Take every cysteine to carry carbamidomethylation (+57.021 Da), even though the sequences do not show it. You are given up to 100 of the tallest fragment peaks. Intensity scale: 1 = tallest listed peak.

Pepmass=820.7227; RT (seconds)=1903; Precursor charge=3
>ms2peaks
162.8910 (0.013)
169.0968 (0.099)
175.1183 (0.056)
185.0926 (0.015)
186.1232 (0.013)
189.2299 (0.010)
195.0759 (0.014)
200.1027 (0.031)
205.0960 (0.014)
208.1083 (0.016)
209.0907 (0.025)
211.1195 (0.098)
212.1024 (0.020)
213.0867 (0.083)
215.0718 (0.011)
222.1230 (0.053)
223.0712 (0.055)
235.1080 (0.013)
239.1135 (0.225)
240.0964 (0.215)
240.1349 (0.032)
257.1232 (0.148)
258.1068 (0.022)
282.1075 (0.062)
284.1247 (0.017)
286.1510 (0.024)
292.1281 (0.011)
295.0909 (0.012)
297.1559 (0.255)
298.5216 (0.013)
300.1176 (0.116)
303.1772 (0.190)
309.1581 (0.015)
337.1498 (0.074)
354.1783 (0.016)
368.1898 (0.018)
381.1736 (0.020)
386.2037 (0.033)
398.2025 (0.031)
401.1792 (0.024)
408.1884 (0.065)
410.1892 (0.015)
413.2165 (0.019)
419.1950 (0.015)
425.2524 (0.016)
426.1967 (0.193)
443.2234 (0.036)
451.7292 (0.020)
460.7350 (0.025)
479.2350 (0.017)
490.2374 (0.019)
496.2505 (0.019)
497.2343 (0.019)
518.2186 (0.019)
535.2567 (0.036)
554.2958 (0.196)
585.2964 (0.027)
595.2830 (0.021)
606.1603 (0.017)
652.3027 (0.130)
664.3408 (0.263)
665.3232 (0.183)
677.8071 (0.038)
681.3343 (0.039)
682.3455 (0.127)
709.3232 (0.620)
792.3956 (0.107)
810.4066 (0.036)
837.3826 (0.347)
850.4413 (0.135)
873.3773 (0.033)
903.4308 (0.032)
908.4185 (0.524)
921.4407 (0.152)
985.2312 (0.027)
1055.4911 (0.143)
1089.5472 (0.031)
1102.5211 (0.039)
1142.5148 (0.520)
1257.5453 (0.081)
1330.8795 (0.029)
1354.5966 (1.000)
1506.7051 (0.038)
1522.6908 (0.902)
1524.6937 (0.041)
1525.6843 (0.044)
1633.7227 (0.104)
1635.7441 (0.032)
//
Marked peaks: 175.1183 = y1 | 303.1772 = y2 | 595.2830 = y4 | 652.3027 = y5 | 709.3232 = y6 | 837.3826 = y7 | 419.1950 = y7²⁺ | 908.4185 = y8 | 1055.4911 = y9 | 1142.5148 = y10 | 1257.5453 = y11 | 1354.5966 = y12 | 677.8071 = y12²⁺ | 1522.6908 = y14 | 1102.5211 = y20²⁺ | 257.1232 = b2 | 354.1783 = b3 | 810.4066 = b7 | 286.1510 = y2-NH3 | 410.1892 = y7-H2O²⁺ | 1633.7227 = y15-NH3 | 239.1135 = b2-H2O | 240.0964 = b2-NH3 | 337.1498 = b3-NH3 | 408.1884 = b4-NH3 | 535.2567 = b5-H2O | 792.3956 = b7-H2O | 921.4407 = b8-NH3 | 460.7350 = b8-H2O²⁺ | 169.0968 = int(PA) | 185.0926 = int(PD-CO) | 200.1027 = int(AQ) | 213.0867 = int(PD) | 235.1080 = int(SF) | 258.1068 = int(QE) | 282.1075 = int(PDS-H2O) | 284.1247 = int(APD) | 297.1559 = int(QPA) | 300.1176 = int(PDS) | 368.1898 = int(QEK-H2O) | 381.1736 = int(PAPD) | 386.2037 = int(QEK) | 425.2524 = int(KQPA) | 426.1967 = int(PAQE) | 554.2958 = int(PAQEK) | 682.3455 = int(PAQEKQ)
Ranked matches:
* QQPAQEKQPAPDSFAQGGYEQR - 99%
Formula: C105H158N32O37
Calculated monoisotopic mass: 2459.1466 Da
Backbone bonds with an ion: 15 of 21
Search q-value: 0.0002
Neutral mass: 2459.146 Da

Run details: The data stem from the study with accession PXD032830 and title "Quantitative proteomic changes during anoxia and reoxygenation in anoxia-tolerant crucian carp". The sample: organism: Carassius carassius. Protease used: trypsin. Spectra from Q Exactive.